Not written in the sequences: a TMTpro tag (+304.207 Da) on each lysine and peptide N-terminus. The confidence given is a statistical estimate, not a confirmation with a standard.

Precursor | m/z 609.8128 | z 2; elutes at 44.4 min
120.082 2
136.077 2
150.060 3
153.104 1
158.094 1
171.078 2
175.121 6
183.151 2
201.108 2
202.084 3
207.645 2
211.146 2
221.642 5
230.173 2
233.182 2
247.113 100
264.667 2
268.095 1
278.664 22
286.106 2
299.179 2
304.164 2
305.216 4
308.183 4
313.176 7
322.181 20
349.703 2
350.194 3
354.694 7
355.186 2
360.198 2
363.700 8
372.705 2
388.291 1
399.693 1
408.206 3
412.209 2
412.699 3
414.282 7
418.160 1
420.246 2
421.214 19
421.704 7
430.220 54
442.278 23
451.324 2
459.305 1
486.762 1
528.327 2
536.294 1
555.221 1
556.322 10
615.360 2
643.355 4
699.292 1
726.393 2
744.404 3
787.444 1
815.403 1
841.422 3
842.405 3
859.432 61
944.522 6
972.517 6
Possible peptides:
  HNSTDLPM (99%)
Calculated mass: 1217.6035 Da | Precursor mass error: +6.2 ppm | Intensity explained: 73% | Bond coverage: 7 of 7 | From protein: Fibroblast growth factor receptor substrate 2 (Frs2, Q8C180) | Organism: Mus musculus | Observed mass: 1217.611 Da | Order not shown by the fragments: none
Interpreted peaks: y(1) (150.06), int(LP-CO) (183.15), int(NS) (202.08), int(LP) (211.15), y(2) (247.11), tag ion (305.22), y(3) (360.20), b(4)-H2O^2+ (363.70), b(4)^2+ (372.71), a(1) (414.28), int(NSTD) (418.16), b(5)-H2O^2+ (421.21), b(5)-NH3^2+ (421.70), b(5)^2+ (430.22), b(1) (442.28), b(6)^2+ (486.76), a(2) (528.33), b(2) (556.32), a(3) (615.36), b(3) (643.36), b(4)-H2O (726.39), b(4) (744.40), b(5)-H2O (841.42), b(5)-NH3 (842.41), b(5) (859.43), a(6) (944.52), b(6) (972.52)

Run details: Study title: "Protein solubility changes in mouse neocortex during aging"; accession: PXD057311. The material is from Mus musculus. Sample conditions: run type: fraction series; material: neocortex; fraction: basic pH fraction 42. The protease here was trypsin. Peptides were fragmented with HCD and the spectra were recorded on Orbitrap Exploris 480.